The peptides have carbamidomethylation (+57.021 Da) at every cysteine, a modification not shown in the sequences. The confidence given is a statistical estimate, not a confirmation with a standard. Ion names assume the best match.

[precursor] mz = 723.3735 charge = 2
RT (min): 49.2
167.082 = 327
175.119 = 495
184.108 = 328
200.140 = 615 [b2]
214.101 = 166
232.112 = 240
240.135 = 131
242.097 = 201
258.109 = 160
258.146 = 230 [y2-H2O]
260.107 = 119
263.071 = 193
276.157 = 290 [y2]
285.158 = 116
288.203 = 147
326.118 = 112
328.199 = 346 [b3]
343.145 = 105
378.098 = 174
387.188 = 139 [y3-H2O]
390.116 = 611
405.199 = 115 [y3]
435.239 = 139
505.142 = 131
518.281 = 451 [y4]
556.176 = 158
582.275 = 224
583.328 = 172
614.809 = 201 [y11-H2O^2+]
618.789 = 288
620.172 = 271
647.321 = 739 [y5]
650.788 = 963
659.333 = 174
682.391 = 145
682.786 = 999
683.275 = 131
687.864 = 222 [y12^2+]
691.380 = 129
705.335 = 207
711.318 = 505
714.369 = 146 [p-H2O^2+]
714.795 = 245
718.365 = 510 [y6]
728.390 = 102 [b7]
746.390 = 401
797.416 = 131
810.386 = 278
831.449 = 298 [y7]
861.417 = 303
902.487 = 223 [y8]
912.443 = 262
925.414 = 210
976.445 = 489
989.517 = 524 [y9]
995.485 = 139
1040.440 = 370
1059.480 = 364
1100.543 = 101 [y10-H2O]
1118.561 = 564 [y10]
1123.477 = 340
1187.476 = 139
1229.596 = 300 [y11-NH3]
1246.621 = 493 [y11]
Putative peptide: AKQESAIAELEEK (highly likely)
PTMs: none
Error: -5.9 ppm
Intensity explained: 36%
Bond coverage: 11 of 12
Measured neutral mass: 1444.732 Da
Residues the ladder does not order: E12-K13

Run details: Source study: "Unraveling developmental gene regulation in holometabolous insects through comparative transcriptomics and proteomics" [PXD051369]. The analysed material came from Bombyx mori. Peptides were produced with trypsin as the protease. The instrument was Orbitrap Exploris 480, and the fragmentation method was HCD.